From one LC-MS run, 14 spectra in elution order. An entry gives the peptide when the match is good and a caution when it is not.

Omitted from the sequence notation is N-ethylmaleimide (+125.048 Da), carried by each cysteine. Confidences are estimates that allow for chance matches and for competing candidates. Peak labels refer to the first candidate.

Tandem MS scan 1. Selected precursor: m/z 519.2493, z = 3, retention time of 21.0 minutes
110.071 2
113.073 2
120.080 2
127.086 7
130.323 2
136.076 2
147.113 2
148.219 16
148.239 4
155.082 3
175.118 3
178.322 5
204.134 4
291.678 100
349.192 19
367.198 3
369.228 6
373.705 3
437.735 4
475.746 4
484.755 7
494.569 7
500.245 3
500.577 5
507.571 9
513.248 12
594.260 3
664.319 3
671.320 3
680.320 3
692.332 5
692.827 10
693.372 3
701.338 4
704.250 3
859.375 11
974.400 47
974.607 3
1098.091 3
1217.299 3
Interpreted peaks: 175.118 (y1+), 369.228 (y3+), 291.678 (y5++), 349.192 (y6++), 484.755 (y8++), 701.338 (y13++), 500.245 (y14+++), 155.082 (b2+), 859.375 (b9+), 974.400 (b10+), 594.260 (b12++), 475.746 (y8-H2O++), 664.319 (y12-NH3++), 692.332 (y13-H2O++), 692.827 (y13-NH3++), 127.086 (a2+), 513.248 (precursor-H2O+++), 120.080 (imm F), 500.577 (y14+++ isotope)
Best match: GPGGFGDRDDGRPPR [90%]

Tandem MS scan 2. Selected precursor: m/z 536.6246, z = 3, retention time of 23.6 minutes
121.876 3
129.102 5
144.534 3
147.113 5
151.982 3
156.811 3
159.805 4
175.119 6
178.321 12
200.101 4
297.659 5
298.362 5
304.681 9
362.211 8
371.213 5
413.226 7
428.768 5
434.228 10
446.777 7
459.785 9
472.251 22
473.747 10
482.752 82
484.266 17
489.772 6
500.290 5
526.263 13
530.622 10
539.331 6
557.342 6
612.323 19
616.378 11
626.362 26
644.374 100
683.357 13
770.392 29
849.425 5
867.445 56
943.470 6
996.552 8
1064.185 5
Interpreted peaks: 175.119 (y1+), 413.226 (y3+), 484.266 (y4+), 612.323 (y5+), 683.357 (y6+), 770.392 (y7+), 867.445 (y8+), 434.228 (y8++), 482.752 (y9++), 526.263 (y10++), 557.342 (b5+), 644.374 (b6+), 371.213 (b7++), 996.552 (b10+), 297.659 (y5-H2O++), 849.425 (y8-H2O+), 473.747 (y9-H2O++), 539.331 (b5-H2O+), 626.362 (b6-H2O+), 362.211 (b7-H2O++), 489.772 (b10-H2O++), 616.378 (a6+), 530.622 (precursor-H2O+++), 200.101 (internal-AQ)
Best match: RLLSSSPPSAQATHR [99%]

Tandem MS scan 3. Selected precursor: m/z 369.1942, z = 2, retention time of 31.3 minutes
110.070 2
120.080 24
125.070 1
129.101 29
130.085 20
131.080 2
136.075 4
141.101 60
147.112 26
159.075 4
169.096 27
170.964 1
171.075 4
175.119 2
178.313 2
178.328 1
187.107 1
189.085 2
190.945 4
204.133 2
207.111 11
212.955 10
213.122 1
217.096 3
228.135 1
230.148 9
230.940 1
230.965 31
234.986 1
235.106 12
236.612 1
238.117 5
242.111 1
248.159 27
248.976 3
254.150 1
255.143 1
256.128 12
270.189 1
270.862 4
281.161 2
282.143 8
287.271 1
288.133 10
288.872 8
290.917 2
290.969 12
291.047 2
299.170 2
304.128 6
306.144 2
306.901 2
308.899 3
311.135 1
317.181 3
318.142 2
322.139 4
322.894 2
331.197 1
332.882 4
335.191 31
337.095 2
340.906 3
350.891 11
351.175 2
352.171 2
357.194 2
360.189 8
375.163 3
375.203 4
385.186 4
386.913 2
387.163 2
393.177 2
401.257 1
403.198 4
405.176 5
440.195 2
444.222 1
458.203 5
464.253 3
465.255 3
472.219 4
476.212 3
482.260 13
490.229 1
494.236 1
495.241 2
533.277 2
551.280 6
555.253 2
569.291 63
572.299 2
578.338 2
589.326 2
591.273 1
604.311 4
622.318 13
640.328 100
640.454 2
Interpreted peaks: 147.112 (y1+), 248.159 (y2+), 335.191 (y3+), 482.260 (y4+), 569.291 (y5+), 640.328 (y6+), 169.096 (b2+), 256.128 (b3+), 403.198 (b4+), 490.229 (b5+), 591.273 (b6+), 129.101 (y1-H2O+), 130.085 (y1-NH3+), 230.148 (y2-H2O+), 317.181 (y3-H2O+), 464.253 (y4-H2O+), 551.280 (y5-H2O+), 622.318 (y6-H2O+), 238.117 (b3-H2O+), 385.186 (b4-H2O+), 472.219 (b5-H2O+), 141.101 (a2+), 228.135 (a3+), 375.203 (a4+), 360.189 (precursor-H2O++), 131.080 (internal-AS-CO), 159.075 (internal-AS), 171.075 (internal-ST-H2O), 189.085 (internal-ST), 207.111 (internal-SF-CO), 217.096 (internal-SF-H2O), 235.106 (internal-SF), 288.133 (internal-ASF-H2O), 304.128 (internal-SFS-H2O), 306.144 (internal-ASF), 322.139 (internal-SFS), 393.177 (internal-ASFS), 120.080 (imm F)
Best match: PASFSTK [99%]

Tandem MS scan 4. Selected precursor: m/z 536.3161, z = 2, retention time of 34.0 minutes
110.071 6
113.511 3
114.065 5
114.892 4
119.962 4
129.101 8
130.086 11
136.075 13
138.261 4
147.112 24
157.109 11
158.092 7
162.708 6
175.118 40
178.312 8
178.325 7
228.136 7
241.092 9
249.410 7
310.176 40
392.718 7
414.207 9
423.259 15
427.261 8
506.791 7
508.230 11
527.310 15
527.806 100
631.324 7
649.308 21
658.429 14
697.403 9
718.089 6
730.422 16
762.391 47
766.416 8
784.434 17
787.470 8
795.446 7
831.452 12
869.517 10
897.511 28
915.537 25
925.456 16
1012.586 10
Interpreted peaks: 175.118 (y1+), 658.429 (y6+), 787.470 (y7+), 915.537 (y8+), 414.207 (b3+), 697.403 (b6+), 784.434 (b7+), 392.718 (b7++), 897.511 (b8+), 157.109 (y1-H2O+), 158.092 (y1-NH3+), 766.416 (b7-H2O+), 527.310 (precursor-H2O++), 527.806 (precursor-NH3++)
Best match: RQEVLASLR [85%]

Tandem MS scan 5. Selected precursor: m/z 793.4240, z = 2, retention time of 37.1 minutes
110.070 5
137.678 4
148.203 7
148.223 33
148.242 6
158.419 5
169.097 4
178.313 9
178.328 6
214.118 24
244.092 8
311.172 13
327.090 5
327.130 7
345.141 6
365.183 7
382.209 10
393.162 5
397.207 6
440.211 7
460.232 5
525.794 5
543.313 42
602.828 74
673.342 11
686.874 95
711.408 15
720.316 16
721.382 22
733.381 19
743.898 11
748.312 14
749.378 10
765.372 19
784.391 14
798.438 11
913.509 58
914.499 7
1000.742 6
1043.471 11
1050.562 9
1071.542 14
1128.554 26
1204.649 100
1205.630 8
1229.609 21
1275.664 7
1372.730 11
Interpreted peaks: 913.509 (y9+), 1050.562 (y10+), 525.794 (y10++), 1204.649 (y12+), 602.828 (y12++), 1275.664 (y13+), 1372.730 (y14+), 686.874 (y14++), 743.898 (y15++), 214.118 (b2+), 311.172 (b3+), 382.209 (b4+), 673.342 (b7+), 798.438 (y8-H2O+), 365.183 (b4-NH3+), 169.097 (internal-PA), 345.141 (internal-AEGS), 460.232 (internal-PAPGH), 110.070 (imm H)
Best match: VNPAPGHPAEGSLAIR [90%]

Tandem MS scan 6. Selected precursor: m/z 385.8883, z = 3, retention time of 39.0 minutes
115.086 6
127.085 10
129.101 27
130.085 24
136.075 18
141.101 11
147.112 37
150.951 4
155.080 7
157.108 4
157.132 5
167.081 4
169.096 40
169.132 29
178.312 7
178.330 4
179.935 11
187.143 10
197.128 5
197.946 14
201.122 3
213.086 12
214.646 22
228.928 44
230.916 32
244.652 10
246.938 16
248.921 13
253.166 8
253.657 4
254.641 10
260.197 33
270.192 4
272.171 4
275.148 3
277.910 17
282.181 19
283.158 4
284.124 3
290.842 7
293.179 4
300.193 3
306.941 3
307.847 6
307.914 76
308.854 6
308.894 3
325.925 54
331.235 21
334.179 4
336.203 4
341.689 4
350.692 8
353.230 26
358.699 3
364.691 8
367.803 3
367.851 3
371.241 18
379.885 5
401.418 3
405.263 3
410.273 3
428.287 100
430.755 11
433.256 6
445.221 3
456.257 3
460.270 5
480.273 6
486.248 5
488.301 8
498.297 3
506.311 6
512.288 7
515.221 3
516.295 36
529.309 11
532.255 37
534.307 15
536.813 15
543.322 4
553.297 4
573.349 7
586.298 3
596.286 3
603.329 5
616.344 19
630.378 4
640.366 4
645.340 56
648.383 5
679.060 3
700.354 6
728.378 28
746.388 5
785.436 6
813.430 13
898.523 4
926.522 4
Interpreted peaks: 147.112 (y1+), 260.197 (y2+), 331.235 (y3+), 428.287 (y4+), 214.646 (y4++), 543.322 (y5+), 640.366 (y6+), 480.273 (y8++), 536.813 (y9++), 197.128 (b2+), 353.230 (b3+), 516.295 (b4+), 728.378 (b6+), 364.691 (b6++), 129.101 (y1-H2O+), 130.085 (y1-NH3+), 336.203 (b3-NH3+), 169.132 (a2+), 488.301 (a4+), 379.885 (precursor-H2O+++), 282.181 (internal-PAI), 284.124 (internal-DPA), 433.256 (internal-IRY), 532.255 (internal-RYPD), 136.075 (imm Y)
Best match: T(-h2o)IRYPDPAIK [90%]

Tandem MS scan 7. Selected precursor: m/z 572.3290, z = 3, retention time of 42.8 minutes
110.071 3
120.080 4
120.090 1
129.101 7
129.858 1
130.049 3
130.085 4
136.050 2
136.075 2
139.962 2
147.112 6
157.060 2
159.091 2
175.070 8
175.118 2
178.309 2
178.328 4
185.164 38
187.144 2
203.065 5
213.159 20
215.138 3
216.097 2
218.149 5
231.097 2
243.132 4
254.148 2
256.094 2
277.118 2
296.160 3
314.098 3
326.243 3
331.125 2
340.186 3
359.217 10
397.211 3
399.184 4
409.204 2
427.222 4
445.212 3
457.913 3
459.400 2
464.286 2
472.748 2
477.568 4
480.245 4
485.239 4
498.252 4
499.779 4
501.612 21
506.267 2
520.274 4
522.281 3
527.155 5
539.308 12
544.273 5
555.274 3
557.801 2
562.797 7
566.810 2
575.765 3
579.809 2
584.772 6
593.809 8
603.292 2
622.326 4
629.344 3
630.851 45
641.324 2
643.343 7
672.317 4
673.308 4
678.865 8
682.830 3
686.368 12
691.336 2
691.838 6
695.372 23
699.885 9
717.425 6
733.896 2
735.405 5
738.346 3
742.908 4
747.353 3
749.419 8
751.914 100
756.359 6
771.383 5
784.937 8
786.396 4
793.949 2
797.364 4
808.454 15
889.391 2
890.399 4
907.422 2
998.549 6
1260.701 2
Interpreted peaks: 147.112 (y1+), 218.149 (y2+), 464.286 (y4+), 717.425 (y7+), 359.217 (y7++), 1260.701 (y11+), 630.851 (y11++), 695.372 (y12++), 751.914 (y13++), 501.612 (y13+++), 808.454 (y14++), 539.308 (y14+++), 213.159 (b2+), 326.243 (b3+), 998.549 (b8+), 499.779 (b8++), 699.885 (b12++), 749.419 (b13++), 784.937 (b14++), 129.101 (y1-H2O+), 130.085 (y1-NH3+), 686.368 (y12-H2O++), 742.908 (y13-H2O++), 185.164 (a2+), 215.138 (internal-LE-CO), 243.132 (internal-LE), 254.148 (internal-PGV), 340.186 (internal-LEP), 544.273 (internal-PH(ox)RH), 641.324 (internal-PH(ox)RHP), 110.071 (imm H), 120.080 (imm F)
Best match: VILEPH(ox)RHPGVFVAK [35%]; or VILEPHRH(ox)PGVFVAK [35%]
The fragments leave the site open.

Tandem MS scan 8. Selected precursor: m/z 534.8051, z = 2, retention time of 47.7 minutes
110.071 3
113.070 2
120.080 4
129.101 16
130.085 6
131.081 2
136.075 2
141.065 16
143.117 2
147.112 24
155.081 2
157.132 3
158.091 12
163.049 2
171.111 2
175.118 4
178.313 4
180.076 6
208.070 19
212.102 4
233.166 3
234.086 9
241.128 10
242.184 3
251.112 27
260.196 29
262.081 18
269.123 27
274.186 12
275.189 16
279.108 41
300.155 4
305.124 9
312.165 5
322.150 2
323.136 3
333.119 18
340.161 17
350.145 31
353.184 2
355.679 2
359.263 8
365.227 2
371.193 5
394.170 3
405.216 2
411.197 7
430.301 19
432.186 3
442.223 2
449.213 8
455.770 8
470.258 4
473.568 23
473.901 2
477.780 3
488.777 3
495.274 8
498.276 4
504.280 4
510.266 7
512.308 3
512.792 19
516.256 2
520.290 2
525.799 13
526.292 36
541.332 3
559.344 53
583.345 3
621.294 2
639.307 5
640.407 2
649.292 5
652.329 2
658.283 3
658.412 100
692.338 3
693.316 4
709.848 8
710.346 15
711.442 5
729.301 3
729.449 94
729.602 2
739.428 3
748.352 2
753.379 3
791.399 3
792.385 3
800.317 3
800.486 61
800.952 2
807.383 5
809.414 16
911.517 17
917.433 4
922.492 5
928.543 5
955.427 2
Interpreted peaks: 147.112 (y1+), 260.196 (y2+), 359.263 (y3+), 430.301 (y4+), 559.344 (y5+), 658.412 (y6+), 729.449 (y7+), 365.227 (y7++), 800.486 (y8+), 928.543 (y9+), 141.065 (b2+), 269.123 (b3+), 340.161 (b4+), 411.197 (b5+), 510.266 (b6+), 639.307 (b7+), 710.346 (b8+), 809.414 (b9+), 922.492 (b10+), 129.101 (y1-H2O+), 130.085 (y1-NH3+), 242.184 (y2-H2O+), 541.332 (y5-H2O+), 711.442 (y7-H2O+), 911.517 (y9-NH3+), 455.770 (y9-H2O++), 251.112 (b3-H2O+), 322.150 (b4-H2O+), 323.136 (b4-NH3+), 394.170 (b5-NH3+), 621.294 (b7-H2O+), 692.338 (b8-H2O+), 693.316 (b8-NH3+), 791.399 (b9-H2O+), 792.385 (b9-NH3+), 113.070 (a2+), 241.128 (a3+), 312.165 (a4+), 525.799 (precursor-H2O++), 526.292 (precursor-NH3++), 143.117 (internal-AV-CO), 171.111 (internal-AV), 212.102 (internal-T(-h2o)Q), 300.155 (internal-AVE), 371.193 (internal-AAVE)
Best match: GT(-h2o)QAAVEAVLK [90%]

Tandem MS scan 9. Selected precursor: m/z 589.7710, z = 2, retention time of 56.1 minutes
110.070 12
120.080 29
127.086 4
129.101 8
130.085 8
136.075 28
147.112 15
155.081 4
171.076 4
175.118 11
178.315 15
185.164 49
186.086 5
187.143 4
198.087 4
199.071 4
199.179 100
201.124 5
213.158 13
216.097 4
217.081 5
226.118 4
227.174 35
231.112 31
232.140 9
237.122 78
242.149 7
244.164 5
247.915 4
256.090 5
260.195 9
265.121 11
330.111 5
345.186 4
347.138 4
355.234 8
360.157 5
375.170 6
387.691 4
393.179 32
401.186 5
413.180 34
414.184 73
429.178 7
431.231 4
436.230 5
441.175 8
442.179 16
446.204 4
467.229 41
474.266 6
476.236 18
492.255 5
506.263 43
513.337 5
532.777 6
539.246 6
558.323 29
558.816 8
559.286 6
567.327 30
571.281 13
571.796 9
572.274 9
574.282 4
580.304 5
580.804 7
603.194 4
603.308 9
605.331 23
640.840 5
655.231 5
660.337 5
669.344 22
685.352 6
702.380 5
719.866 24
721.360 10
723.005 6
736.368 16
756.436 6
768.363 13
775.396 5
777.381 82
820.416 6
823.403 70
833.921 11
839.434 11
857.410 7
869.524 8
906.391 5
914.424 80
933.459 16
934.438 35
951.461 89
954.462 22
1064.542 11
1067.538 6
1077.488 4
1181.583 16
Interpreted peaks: 147.112 (y1+), 260.195 (y2+), 685.352 (y5+), 857.410 (y7+), 914.424 (y8+), 1077.488 (y9+), 539.246 (y9++), 265.121 (b2+), 129.101 (y1-H2O+), 130.085 (y1-NH3+), 237.122 (a2+), 120.080 (imm F), 136.075 (imm Y)
Best match: TYGGDYFDIK [75%]

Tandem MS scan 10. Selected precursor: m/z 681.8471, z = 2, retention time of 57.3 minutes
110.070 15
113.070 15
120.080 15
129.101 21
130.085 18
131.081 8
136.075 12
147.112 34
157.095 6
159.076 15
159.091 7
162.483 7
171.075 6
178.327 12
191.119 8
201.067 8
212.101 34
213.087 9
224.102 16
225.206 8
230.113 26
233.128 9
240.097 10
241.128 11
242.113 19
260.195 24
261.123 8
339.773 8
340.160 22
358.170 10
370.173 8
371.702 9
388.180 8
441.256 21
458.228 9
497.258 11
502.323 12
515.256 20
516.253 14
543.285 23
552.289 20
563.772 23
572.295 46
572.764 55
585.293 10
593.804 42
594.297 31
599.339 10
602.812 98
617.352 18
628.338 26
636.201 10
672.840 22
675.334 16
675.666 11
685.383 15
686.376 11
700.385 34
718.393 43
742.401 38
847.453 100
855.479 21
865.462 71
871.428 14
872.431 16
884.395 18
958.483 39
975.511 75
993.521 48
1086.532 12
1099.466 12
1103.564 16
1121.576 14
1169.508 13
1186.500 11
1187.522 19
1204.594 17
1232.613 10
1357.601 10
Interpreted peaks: 147.112 (y1+), 260.195 (y2+), 502.323 (y4+), 617.352 (y5+), 700.385 (y6+), 847.453 (y7+), 975.511 (y8+), 1103.564 (y9+), 552.289 (y9++), 602.812 (y10++), 159.076 (b2+), 388.180 (b4+), 129.101 (y1-H2O+), 130.085 (y1-NH3+), 599.339 (y5-H2O+), 958.483 (y8-NH3+), 1086.532 (y9-NH3+), 543.285 (y9-H2O++), 593.804 (y10-H2O++), 594.297 (y10-NH3++), 242.113 (b3-H2O+), 370.173 (b4-H2O+), 131.081 (a2+), 672.840 (precursor-H2O++), 212.101 (internal-TQ-H2O), 230.113 (internal-TQ), 340.160 (internal-TQQ-H2O), 358.170 (internal-TQQ), 120.080 (imm F)
Best match: ASTQQFT(-h2o)DEILK [50%]; or ASTQQFTD(-h2o)EILK [15%]; or AST(-h2o)QQFTDEILK [10%]
The fragments leave the site open.

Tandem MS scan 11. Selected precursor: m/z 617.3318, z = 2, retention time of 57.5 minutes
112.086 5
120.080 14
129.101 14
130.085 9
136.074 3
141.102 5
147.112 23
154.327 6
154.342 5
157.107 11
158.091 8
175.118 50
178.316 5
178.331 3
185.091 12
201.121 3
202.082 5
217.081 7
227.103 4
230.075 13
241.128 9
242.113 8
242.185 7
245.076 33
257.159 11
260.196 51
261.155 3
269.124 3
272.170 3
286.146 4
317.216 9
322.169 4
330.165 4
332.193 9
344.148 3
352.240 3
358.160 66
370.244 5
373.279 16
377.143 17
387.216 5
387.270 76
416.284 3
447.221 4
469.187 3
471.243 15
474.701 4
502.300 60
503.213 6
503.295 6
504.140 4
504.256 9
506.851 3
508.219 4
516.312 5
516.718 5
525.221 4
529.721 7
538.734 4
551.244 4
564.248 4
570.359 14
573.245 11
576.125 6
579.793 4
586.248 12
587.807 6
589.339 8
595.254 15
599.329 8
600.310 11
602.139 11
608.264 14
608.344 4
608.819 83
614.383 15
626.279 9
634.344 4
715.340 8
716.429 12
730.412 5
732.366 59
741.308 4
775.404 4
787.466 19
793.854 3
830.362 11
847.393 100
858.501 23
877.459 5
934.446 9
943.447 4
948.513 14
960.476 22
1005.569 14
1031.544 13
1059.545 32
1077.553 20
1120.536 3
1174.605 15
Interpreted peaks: 175.118 (y1+), 387.270 (y3+), 502.300 (y4+), 730.412 (y6+), 948.513 (y8+), 1077.553 (y9+), 504.256 (b4+), 732.366 (b6+), 847.393 (b7+), 960.476 (b8+), 1059.545 (b9+), 157.107 (y1-H2O+), 158.091 (y1-NH3+), 257.159 (y2-NH3+), 370.244 (y3-NH3+), 269.124 (b2-NH3+), 599.329 (b5-H2O+), 600.310 (b5-NH3+), 715.340 (b6-NH3+), 830.362 (b7-NH3+), 943.447 (b8-NH3+), 1031.544 (a9+), 608.819 (precursor-NH3++), 447.221 (internal-AFIN(deam)), 112.086 (imm R-NH3), 120.080 (imm F)
Best match: REAFIN(deam)DLVR [99%]

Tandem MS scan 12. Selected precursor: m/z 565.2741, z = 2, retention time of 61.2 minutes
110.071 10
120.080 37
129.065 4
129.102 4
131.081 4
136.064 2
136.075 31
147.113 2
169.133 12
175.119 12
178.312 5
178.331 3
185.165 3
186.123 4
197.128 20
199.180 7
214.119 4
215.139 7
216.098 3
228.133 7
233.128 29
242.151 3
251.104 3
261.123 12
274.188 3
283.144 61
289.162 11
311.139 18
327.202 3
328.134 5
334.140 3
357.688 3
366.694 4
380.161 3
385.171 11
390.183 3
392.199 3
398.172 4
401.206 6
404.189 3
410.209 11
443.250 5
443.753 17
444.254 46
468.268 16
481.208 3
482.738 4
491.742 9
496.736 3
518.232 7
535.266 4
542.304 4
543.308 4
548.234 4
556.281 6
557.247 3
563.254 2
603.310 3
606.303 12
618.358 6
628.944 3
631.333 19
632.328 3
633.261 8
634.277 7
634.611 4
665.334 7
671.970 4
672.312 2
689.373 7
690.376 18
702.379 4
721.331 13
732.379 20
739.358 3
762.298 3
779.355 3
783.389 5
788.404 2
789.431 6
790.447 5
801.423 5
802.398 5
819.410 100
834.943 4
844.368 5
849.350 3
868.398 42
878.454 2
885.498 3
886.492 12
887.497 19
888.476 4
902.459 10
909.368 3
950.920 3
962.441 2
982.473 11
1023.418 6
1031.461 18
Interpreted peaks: 175.119 (y1+), 274.188 (y2+), 468.268 (y4+), 631.333 (y5+), 732.379 (y6+), 366.694 (y6++), 819.410 (y7+), 410.209 (y7++), 982.473 (y8+), 491.742 (y8++), 311.139 (b2+), 398.172 (b3+), 357.688 (y6-H2O++), 401.206 (y7-H2O++), 482.738 (y8-H2O++), 380.161 (b3-H2O+), 481.208 (b4-H2O+), 283.144 (a2+), 251.104 (internal-YS), 110.071 (imm H), 120.080 (imm F), 136.075 (imm Y)
Best match: FYSTYGHVR [99%]

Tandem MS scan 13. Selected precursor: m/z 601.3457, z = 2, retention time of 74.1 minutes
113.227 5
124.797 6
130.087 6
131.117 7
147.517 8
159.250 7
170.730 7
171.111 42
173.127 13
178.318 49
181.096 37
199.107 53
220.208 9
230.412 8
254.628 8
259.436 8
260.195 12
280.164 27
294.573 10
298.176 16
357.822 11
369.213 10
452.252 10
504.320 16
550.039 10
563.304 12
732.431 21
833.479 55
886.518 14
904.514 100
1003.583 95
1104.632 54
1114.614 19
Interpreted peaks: 260.195 (y2+), 504.320 (y4+), 732.431 (y6+), 833.479 (y7+), 904.514 (y8+), 1003.583 (y9+), 1104.632 (y10+), 199.107 (b2+), 298.176 (b3+), 369.213 (b4+), 130.087 (y1-NH3+), 181.096 (b2-H2O+), 280.164 (b3-H2O+), 452.252 (b5-H2O+), 171.111 (a2+)
Best match: PTVATVEMLLK [99%]

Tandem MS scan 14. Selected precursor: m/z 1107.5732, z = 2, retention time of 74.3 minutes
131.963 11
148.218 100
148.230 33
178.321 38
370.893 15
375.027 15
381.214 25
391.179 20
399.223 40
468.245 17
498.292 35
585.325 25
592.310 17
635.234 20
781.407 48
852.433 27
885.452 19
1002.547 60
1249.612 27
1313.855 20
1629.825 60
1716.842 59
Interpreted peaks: 391.179 (y4+), 781.407 (y8+), 1249.612 (y12+), 1629.825 (y16+), 1716.842 (y17+), 399.223 (b4+), 498.292 (b5+), 585.325 (b6+), 381.214 (b4-H2O+)
Best match: SPTLVSPSPVPSFHPPPVPSTS [90%]

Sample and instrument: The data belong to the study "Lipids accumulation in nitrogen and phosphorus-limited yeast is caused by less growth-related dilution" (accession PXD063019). The study covers Yarrowia lipolytica and Rhodotorula toruloides. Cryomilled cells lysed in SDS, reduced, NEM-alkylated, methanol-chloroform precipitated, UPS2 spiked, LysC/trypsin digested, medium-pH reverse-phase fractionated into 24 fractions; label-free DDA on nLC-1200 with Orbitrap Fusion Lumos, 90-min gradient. The sample: strain: IFO0880; material: cells; method: label-free data-dependent acquisition, Orbitrap Fusion Lumos. For digestion, trypsin was used. Fragmentation was carried out by HCD.